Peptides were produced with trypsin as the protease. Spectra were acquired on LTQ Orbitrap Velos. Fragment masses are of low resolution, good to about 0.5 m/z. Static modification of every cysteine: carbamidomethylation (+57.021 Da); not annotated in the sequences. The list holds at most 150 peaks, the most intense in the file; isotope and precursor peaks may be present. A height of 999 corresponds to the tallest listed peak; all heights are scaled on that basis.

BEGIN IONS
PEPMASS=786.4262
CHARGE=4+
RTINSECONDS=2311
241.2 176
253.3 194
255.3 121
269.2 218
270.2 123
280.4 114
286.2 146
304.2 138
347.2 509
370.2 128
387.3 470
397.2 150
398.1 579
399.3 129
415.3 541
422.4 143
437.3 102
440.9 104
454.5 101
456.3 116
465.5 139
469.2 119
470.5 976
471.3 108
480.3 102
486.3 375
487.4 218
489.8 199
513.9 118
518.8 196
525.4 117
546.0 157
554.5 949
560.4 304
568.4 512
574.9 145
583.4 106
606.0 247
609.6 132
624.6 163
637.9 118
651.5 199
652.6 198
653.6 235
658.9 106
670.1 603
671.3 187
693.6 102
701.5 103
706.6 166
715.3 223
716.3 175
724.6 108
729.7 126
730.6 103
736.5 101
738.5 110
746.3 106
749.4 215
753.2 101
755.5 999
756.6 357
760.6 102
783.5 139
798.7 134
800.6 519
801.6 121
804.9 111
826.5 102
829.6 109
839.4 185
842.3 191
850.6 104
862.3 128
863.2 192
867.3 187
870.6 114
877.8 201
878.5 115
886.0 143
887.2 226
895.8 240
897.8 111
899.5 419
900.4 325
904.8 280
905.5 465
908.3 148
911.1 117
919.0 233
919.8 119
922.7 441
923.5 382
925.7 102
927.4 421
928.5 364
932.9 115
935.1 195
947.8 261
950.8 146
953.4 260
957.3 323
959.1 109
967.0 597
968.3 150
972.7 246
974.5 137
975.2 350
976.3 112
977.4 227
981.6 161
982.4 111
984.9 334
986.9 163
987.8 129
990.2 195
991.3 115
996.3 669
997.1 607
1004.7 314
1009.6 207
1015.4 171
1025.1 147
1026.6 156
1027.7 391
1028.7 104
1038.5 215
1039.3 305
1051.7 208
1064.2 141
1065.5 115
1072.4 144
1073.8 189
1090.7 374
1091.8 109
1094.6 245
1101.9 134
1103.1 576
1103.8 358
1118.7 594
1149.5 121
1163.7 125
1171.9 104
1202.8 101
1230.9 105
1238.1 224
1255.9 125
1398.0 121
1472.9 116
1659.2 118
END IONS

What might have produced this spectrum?
REEAPSLRPVPPPISGGGYRPRPVTETAR [0.99]

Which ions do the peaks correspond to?
b2-NH3 = 269.2 | b2 = 286.2 | y3 = 347.2 | a3 or y7 2+ = 387.3 | b3-H2O = 397.2 | b3 = 415.3 | b8 2+ = 470.5 | b4 = 486.3 | b9 2+ = 518.8 | b10 2+ = 568.4 | b5 = 583.4 | y19 3+ or b6 = 670.1 | b7 = 783.5 | b18 2+ = 899.5 | y19 2+ = 1004.7 | y9 = 1026.6 | y21 2+ = 1103.1